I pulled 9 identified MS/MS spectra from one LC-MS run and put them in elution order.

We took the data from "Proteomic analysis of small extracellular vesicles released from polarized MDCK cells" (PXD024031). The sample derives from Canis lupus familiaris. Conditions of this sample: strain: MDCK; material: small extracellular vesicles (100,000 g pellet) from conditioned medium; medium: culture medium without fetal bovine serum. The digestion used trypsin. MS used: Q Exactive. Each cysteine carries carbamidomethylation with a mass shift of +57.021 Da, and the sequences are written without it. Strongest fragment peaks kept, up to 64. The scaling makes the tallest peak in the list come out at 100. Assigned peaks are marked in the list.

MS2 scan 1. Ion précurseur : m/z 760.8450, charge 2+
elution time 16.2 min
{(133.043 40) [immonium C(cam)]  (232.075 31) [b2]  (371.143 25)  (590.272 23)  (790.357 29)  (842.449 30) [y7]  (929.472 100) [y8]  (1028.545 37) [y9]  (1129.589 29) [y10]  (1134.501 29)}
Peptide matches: {"ACCTVSTSQELHK": 0.90}
Calculated mass: 1519.6759 Da
Intensity explained: 72%
Bonds covered: 5 of 12
Precursor neutral mass: 1519.675 Da

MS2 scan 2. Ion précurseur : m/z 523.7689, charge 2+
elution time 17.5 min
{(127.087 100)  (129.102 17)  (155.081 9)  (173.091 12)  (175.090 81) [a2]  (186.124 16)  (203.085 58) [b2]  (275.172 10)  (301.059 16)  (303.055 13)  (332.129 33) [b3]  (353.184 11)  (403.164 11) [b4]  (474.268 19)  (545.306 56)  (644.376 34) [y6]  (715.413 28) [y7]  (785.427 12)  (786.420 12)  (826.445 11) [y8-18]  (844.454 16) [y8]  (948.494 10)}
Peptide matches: {"MAEAALDAVR": 0.90}
Calculated mass: 1045.5226 Da
Intensity explained: 47%
Bonds covered: 3 of 9
Organism: Canis lupus
Precursor neutral mass: 1045.523 Da

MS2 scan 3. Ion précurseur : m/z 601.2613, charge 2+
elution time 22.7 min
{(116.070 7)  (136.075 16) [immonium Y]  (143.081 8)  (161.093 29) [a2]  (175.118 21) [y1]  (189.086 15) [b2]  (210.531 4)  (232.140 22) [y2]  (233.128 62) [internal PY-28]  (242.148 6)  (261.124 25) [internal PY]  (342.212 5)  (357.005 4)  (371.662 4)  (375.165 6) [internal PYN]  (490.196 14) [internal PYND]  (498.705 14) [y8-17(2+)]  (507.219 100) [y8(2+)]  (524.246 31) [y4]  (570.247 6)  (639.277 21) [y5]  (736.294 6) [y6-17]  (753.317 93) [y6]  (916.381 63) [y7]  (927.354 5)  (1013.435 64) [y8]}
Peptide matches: {"TSPYNDYEGR": 0.99}
Calculated mass: 1200.5047 Da
Intensity explained: 93%
Bonds covered: 7 of 9
Organism: Canis lupus
Precursor neutral mass: 1200.508 Da

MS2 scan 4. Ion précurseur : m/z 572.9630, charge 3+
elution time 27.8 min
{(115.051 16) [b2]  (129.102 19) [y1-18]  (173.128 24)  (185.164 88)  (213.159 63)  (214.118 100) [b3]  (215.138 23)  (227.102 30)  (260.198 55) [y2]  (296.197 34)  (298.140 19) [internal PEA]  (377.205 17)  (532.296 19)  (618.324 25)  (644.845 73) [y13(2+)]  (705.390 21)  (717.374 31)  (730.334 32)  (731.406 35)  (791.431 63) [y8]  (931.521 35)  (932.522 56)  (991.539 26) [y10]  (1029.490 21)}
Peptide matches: {"GGVAGSPEASISGSKGDLK": 0.90}
Calculated mass: 1715.8690 Da
Intensity explained: 40%
Bonds covered: 6 of 18
Organism: Canis lupus
Precursor neutral mass: 1715.867 Da

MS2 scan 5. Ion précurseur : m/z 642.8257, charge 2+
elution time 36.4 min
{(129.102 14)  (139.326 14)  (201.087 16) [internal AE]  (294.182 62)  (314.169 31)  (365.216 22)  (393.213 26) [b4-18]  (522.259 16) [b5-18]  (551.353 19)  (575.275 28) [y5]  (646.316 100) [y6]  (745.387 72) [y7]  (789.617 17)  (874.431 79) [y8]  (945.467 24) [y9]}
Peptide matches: {"EPLAEVASESPR": 0.90}
Calculated mass: 1283.6357 Da
Intensity explained: 67%
Bonds covered: 5 of 11
Precursor neutral mass: 1283.637 Da

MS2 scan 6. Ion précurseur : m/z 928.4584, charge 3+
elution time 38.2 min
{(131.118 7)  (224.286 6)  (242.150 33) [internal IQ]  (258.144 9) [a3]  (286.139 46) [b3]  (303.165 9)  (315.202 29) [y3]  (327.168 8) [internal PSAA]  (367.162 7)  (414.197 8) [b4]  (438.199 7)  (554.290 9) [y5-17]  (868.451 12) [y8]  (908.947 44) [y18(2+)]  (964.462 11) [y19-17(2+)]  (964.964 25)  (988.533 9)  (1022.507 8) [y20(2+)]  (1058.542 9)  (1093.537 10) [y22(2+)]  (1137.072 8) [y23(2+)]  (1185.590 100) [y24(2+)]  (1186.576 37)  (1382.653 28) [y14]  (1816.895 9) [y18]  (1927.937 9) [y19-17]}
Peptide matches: {"GDIQPSAAVQPLSHPSGSGEPEAQQPAK": 0.90}
Calculated mass: 2782.3522 Da
Intensity explained: 77%
Bonds covered: 9 of 27
Precursor neutral mass: 2782.353 Da

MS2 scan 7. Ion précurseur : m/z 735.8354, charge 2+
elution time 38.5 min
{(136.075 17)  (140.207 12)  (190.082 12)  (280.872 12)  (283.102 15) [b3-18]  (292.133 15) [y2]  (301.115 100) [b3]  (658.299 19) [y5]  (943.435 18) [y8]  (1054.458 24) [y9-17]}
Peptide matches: {"DGQVQDAVHTQCI": 0.90}
Calculated mass: 1469.6569 Da
Intensity explained: 78%
Bonds covered: 4 of 12
Precursor neutral mass: 1469.656 Da

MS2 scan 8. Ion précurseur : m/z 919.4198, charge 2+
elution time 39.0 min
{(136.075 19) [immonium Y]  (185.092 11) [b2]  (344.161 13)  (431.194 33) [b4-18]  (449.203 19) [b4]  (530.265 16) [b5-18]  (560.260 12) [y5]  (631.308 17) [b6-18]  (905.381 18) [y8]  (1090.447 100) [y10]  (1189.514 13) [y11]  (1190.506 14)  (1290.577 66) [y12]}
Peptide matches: {"SPYTVTVGQACNPGACR": 0.90}
Calculated mass: 1836.8247 Da
Intensity explained: 92%
Bonds covered: 7 of 16
Precursor neutral mass: 1836.825 Da

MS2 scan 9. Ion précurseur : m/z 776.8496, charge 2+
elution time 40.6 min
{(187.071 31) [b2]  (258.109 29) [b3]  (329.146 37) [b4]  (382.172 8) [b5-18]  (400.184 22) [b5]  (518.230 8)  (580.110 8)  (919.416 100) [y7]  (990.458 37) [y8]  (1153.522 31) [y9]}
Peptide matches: {"DAAAAYAPPEYEER": 0.90}
Calculated mass: 1551.6842 Da
Intensity explained: 95%
Bonds covered: 6 of 13
Precursor neutral mass: 1551.685 Da